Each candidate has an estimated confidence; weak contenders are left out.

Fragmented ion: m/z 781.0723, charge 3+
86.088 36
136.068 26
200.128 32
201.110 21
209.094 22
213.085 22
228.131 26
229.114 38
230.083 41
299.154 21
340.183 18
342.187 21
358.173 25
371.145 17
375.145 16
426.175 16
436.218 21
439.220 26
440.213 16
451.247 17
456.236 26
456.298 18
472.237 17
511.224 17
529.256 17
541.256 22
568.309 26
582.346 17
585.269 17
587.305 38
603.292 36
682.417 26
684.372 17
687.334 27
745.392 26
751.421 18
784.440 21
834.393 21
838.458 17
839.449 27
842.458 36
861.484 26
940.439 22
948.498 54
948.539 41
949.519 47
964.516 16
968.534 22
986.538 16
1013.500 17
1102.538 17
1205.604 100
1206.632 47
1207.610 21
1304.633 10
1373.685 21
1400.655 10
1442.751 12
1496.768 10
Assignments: 948.498 -> y8 | 1205.604 -> y10 | 603.292 -> y10++ | 1373.685 -> y12 | 687.334 -> y12++ | 228.131 -> b2 | 456.236 -> b4 | 682.417 -> b6 | 968.534 -> b9 | 439.220 -> b4-NH3 | 751.421 -> b7-H2O | 426.175 -> internal-PAPC[Carbamidomethyl]
Peptide: NLLDLLSAQPAPC[Carbamidomethyl]PLNYVSQK
Confidence in the match: 0.90
PTMs: carbamidomethylation on C13 | Molecular formula: C104H169N27O32S | Mass error: -8.4 ppm | Share of listed intensity explained: 27% | Backbone bonds with an ion: 6 of 20 | From protein: ADP-ribosylation factor-binding protein GGA2 (GGA2, Q9UJY4) | Protein positions: 417-437 | Taxon: Homo sapiens | Order taken from the database: N1-L2, L3-D4, S7-Q9, P10-A11, P12-C13, P14-K21

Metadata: Organism(s): Homo sapiens. Sample conditions: strain: induced pluripotent stem cell line 606A1, passage 46; material: cell lysate. The peptides come from proteins digested with trypsin. Instrument of acquisition: TripleTOF 5600.